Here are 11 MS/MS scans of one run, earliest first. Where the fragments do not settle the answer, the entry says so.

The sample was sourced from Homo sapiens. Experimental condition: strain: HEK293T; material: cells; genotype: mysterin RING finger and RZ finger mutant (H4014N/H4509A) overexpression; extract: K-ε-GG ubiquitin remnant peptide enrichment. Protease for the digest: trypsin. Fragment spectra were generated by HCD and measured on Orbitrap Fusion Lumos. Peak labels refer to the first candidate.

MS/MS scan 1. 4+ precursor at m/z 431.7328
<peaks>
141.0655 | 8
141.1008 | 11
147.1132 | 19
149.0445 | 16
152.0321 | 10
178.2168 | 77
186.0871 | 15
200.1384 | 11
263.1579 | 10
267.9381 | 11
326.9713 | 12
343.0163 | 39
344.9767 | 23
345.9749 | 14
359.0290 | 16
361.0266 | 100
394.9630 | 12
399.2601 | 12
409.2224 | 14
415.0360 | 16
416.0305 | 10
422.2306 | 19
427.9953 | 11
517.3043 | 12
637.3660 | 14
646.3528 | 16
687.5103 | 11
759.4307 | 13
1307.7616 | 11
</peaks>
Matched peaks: y1 = 147.11, b2 = 186.09, y4 = 517.30, y5 = 646.35, y6 = 759.43
Match: GQEHVK[GG]TALENQKK [0.90]
Chemical formula: C72H122N24O25
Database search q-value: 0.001
Neutral mass: 1722.902 Da

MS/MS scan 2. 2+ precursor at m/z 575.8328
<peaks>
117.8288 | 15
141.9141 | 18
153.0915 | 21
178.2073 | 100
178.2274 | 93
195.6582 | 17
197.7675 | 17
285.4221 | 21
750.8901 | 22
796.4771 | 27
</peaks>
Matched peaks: y7 = 796.48
Match: SPAVK[GG]PAAAPK [0.45]; else SPAVKPAAAPK[GG] [0.10]; else another sequence or form [0.45]
Positional isomers that this scan does not fully resolve.
Neutral mass: 1149.651 Da

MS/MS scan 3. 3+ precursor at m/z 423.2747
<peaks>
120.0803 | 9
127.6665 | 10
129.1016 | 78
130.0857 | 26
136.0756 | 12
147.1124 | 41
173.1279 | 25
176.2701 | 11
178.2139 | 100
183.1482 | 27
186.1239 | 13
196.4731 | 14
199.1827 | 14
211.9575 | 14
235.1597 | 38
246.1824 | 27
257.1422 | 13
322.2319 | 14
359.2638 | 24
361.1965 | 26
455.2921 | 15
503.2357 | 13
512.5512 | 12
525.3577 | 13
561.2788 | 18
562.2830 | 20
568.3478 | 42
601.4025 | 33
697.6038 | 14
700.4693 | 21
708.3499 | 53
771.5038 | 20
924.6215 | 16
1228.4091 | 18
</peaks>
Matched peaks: y1-H2O = 129.10, y1-NH3 = 130.09, y1 = 147.11, y2 = 246.18, y3 = 359.26, b6 = 568.35, y4 = 601.40, y5 = 700.47, y6 = 771.50
Match: TGKPIAVK[GG]LVK [0.99]
Chemical formula: C58H106N16O15
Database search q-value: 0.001
Neutral mass: 1266.802 Da

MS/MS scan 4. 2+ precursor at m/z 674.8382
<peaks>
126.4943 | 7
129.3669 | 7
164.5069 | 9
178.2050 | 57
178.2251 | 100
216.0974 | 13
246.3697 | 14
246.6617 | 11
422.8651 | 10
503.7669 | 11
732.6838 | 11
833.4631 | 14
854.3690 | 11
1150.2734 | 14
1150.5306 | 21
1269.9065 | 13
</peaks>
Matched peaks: b2 = 216.10, y6 = 833.46
Match: SQNWEMAIK[GG]K [0.55]; else another sequence or form [0.45]
Neutral mass: 1347.662 Da

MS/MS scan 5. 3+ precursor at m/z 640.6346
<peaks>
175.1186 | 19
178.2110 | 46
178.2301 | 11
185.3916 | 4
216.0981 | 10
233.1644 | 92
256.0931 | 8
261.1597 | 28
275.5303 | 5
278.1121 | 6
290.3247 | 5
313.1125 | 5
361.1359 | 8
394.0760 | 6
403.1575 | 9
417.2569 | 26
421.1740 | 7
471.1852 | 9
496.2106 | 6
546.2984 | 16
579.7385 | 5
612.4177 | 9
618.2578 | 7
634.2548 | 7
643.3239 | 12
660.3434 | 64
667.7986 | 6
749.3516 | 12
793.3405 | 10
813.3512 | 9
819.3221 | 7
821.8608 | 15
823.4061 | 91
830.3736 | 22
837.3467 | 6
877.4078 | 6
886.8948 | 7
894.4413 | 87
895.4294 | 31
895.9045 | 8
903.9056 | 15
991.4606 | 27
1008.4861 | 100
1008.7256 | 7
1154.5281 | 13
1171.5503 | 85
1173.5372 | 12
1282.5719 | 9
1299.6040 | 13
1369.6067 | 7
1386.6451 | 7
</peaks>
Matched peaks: y1 = 175.12, int. SQ = 216.10, a2 = 233.16, b2 = 261.16, int. YN = 278.11, int. GTDS = 361.14, y2 = 417.26, int. FGTD = 421.17, y3 = 546.30, y4-NH3 = 643.32, y4 = 660.34, b7 = 749.35, y12-NH3++ = 793.34, y13-NH3++ = 821.86, y5 = 823.41, y13++ = 830.37, y6-NH3 = 877.41, y6 = 894.44, y14++ = 903.91, y7-NH3 = 991.46, y7 = 1008.49, y8-NH3 = 1154.53, y8 = 1171.55, y9-NH3 = 1282.57, y9 = 1299.60, y10-NH3 = 1369.61, y10 = 1386.65
Match: IFGTDSQYNAYNEK[GG]R [0.99]
Chemical formula: C83H122N24O29
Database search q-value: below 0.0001
Neutral mass: 1918.882 Da

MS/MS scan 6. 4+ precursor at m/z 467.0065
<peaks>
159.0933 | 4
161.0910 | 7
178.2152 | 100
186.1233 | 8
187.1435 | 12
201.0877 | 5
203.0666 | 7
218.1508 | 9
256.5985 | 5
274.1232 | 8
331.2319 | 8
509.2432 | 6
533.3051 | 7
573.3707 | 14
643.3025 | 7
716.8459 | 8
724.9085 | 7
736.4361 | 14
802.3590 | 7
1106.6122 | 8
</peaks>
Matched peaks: a2 = 187.14, y2 = 218.15, y3 = 331.23, y4 = 573.37, y11++ = 724.91, y5 = 736.44, y8 = 1106.61
Match: LTSDDVKEQIYK[GG]LAK [0.90]
Chemical formula: C82H137N21O28
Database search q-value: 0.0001
Neutral mass: 1863.997 Da

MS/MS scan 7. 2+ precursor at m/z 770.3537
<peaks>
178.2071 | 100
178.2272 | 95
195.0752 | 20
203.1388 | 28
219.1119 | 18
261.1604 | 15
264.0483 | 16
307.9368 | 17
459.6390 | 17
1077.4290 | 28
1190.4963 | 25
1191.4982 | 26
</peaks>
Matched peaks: y2 = 203.14, b8 = 1077.43, b9 = 1190.50, b9 isotope = 1191.50
Match: TQEK[GG]DDDMLFAL [0.90]
Chemical formula: C65H102N16O25S
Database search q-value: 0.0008
Neutral mass: 1538.693 Da

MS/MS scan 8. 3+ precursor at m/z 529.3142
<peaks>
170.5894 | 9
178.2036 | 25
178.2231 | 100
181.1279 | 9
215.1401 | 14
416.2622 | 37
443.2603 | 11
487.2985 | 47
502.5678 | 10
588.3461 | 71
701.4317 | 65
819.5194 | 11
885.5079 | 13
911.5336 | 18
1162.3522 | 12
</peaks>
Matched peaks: int. LT = 215.14, y3 = 416.26, b7++ = 443.26, y4 = 487.30, y5 = 588.35, y6 = 701.43, b7 = 885.51
Match: ESLK[GG]SLILTALQR [0.90]
Chemical formula: C69H124N20O22
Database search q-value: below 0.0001
Neutral mass: 1584.921 Da

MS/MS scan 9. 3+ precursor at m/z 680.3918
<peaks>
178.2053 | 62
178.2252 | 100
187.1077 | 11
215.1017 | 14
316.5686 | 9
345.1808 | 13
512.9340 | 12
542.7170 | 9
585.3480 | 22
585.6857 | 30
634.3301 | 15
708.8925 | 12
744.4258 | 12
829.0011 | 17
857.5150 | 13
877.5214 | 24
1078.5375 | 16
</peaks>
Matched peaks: a2 = 187.11, b2 = 215.10, y15+++ = 585.35, y15+++ isotope = 585.69, y14++ = 829.00, y15++ = 877.52
Match: VDAPGLALLALHWHWVLK [0.60]; else another sequence or form [0.40]
Neutral mass: 2038.154 Da

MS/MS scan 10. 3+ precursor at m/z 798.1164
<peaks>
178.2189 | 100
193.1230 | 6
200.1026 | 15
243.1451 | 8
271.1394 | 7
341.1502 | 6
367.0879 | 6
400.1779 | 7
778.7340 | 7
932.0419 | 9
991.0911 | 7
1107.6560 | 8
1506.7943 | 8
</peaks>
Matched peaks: b3 = 200.10, a4 = 243.15, b4 = 271.14, b5 = 400.18
Match: AAGAEPDSILKPELLSAIEK[GG]LL [0.55]; else AAGAEPDSILK[GG]PELLSAIEKLL [0.05]; else another sequence or form [0.40]
Positional isomers that this scan does not fully resolve.
Neutral mass: 2391.327 Da

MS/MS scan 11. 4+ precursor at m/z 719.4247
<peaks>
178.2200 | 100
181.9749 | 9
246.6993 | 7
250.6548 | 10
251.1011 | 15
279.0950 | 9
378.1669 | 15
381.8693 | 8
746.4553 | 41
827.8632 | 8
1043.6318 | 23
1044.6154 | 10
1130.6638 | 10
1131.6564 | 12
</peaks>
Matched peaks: a2 = 251.10, b2 = 279.10, b3 = 378.17, y6 = 746.46, y9 = 1043.63, y10 = 1130.66
Match: DYVISLGVVKPLLSFISPSIPITFLR [0.60]; else another sequence or form [0.40]
Neutral mass: 2873.670 Da